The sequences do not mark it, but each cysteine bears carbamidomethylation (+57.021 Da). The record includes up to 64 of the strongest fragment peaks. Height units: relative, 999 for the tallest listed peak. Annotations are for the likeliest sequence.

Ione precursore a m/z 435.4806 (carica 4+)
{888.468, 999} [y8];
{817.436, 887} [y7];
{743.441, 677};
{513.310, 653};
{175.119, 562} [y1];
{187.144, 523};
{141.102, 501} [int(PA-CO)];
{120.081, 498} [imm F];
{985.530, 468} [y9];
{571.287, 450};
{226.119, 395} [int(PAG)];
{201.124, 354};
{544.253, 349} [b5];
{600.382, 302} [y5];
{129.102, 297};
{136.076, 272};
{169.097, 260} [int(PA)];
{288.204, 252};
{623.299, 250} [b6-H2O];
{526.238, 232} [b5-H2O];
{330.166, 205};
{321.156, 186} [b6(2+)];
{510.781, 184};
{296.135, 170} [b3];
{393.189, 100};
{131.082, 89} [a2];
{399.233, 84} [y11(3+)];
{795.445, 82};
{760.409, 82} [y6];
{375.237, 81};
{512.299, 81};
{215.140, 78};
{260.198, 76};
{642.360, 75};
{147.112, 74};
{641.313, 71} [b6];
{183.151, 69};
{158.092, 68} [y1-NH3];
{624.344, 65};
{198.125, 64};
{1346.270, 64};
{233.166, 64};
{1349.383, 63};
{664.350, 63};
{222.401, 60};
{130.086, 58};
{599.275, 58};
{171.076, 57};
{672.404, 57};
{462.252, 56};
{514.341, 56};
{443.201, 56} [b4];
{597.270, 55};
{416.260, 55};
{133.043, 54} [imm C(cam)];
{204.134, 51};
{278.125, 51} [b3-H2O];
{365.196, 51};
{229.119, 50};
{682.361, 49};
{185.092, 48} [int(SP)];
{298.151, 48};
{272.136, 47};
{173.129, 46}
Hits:
#1 TGHFTPIPAGCSPLKR: 0.99
Formula: C77H123N23O21S
Error: -3.0 ppm
Matched intensity: 53%
Cleavages seen: 10 of 15
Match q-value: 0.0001

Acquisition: Species: Verticillium dahliae JR2. The study characterises the four velvet proteins of the plant-pathogenic fungus Verticillium dahliae (Vel1, Vel2, Vel3, Vos1) in development, secondary metabolism and tomato infection. For the proteomics part, GFP-tagged velvet proteins were affinity-purified from vegetative mycelium with GFP-Trap beads and compared with free GFP and wild-type controls to find interaction partners. Experimental condition: strain: JR2; material: mycelium; medium: potato dextrose medium; time: 72 h growth; extract: GFP-Trap affinity pull-down. Enzyme: trypsin. Which instrument? Q Exactive HF. Fragment m/z values are singly charged equivalents where a charge could be assigned, and as recorded otherwise.